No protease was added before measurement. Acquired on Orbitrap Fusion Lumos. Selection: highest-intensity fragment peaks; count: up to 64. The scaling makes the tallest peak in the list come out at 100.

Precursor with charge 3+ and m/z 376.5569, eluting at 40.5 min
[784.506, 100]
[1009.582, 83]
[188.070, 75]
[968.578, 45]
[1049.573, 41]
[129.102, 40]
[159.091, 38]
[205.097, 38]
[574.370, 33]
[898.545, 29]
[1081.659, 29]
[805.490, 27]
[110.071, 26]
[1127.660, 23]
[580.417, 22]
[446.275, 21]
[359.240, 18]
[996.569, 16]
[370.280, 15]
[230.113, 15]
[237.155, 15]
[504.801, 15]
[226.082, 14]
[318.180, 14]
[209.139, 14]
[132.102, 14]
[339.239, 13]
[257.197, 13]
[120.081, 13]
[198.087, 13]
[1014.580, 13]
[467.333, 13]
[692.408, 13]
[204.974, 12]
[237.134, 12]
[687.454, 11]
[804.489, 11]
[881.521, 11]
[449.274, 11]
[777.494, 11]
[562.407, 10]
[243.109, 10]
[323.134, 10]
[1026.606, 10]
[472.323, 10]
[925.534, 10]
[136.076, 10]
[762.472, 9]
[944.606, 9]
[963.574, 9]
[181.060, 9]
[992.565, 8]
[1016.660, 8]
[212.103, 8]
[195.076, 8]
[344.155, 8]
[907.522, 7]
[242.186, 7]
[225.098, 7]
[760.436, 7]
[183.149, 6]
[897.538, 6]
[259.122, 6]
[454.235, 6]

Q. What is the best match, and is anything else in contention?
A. {"TQNPLKKIW": "99%"}

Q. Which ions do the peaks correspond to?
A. imm W = 159.09 | y1 = 205.10 | b2-H2O = 212.10 | b2 = 230.11 | y2 = 318.18 | PLK internal = 339.24 | b3 = 344.16 | LKK internal = 370.28 | y3 = 446.28 | PLKK internal = 467.33 | y4 = 574.37 | PLKKI internal = 580.42 | y5 = 687.45 | y6 = 784.51 | y7-NH3 = 881.52 | y7 = 898.55 | y8-NH3 = 1009.58 | y8 = 1026.61 | parent = 1127.66

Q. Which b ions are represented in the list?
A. b2 and b3.

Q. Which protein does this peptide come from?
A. 6-phosphofructo-2-kinase/fructose-2,6-bisphosphatase 4 (PFKFB4, Q16877), residues 8 to 16.

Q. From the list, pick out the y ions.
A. y1, y2, y3, y4, y5, y6, y7 and y8.